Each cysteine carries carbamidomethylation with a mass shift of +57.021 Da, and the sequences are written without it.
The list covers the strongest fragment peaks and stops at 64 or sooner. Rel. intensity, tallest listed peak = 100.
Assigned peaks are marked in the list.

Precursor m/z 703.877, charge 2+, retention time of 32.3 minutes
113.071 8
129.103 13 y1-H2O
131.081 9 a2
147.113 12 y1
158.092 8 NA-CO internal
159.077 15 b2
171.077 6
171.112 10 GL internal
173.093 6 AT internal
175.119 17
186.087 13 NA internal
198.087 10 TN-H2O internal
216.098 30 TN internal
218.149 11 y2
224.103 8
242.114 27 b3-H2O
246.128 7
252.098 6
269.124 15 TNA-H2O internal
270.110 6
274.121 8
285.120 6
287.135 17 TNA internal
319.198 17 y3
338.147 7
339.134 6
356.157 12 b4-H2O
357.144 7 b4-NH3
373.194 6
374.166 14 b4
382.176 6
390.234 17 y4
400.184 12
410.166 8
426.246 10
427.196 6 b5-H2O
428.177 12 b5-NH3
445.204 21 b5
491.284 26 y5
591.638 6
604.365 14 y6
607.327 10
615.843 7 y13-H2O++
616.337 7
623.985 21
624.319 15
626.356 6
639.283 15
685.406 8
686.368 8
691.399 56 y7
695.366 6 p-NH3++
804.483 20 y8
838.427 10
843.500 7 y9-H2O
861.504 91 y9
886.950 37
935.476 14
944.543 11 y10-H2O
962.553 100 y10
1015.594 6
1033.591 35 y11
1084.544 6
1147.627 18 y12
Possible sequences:
1) ASTNATGLSLTATAK | 0.99
Modifications: none
Elemental formula: C58H103N17O23
Matched intensity: 70%
Bonds covered: 13 of 14
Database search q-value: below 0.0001
Order not shown by the fragments: A1-S2

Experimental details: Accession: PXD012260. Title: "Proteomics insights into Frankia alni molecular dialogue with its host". This sample is of Frankia alni ACN14a origin. Sample conditions: strain: ACN14a. The digestion used trypsin. Analysis was carried out on Q Exactive.